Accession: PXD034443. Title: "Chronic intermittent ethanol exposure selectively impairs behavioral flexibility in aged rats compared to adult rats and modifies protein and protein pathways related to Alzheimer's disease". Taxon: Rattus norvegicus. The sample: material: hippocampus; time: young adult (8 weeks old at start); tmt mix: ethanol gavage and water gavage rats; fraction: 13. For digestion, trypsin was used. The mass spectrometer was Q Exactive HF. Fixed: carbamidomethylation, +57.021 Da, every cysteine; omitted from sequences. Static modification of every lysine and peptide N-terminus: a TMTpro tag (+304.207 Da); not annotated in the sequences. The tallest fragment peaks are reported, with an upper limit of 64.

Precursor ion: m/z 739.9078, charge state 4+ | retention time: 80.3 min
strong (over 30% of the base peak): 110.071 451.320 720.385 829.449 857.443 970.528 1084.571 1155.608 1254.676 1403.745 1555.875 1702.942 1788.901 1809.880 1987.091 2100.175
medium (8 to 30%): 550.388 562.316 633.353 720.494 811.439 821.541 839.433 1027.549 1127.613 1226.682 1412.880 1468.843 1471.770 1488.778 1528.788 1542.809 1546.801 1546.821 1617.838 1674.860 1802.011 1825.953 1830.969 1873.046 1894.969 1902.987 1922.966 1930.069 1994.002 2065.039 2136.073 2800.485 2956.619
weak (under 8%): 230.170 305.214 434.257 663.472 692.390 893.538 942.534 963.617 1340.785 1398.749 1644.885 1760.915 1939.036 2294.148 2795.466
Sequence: unassigned
Measured neutral mass: 2955.602 Da